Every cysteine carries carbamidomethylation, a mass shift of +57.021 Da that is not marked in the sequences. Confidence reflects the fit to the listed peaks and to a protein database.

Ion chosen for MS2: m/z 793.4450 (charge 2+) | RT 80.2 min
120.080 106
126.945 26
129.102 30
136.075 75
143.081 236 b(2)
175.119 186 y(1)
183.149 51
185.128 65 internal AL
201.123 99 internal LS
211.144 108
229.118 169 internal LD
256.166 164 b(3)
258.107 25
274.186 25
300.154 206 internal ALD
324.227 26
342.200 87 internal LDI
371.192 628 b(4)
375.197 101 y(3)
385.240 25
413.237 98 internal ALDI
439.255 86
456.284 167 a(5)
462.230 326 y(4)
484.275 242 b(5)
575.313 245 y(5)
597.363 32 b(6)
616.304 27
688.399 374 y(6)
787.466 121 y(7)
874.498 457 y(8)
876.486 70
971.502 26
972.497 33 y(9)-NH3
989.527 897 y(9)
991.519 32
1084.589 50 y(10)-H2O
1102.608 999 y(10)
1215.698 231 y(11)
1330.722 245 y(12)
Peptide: AALDILDSVLLSAER (confidence 99%)
Formula: C69H120N18O24
Calculated mass: 1584.8723 Da
Bond coverage: 12 of 14
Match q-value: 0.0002
Neutral mass: 1584.875 Da

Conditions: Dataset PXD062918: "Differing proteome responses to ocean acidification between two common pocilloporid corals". The biological material was derived from Stylophora pistillata. Recorded for this sample: material: whole body tissue; treatment: seawater pCO2 ~940 ppm; time: 62 days; medium: seawater at 28 C; method: Q Exactive HF, label-free. The sample was digested using trypsin. Note that fragmentation was by HCD.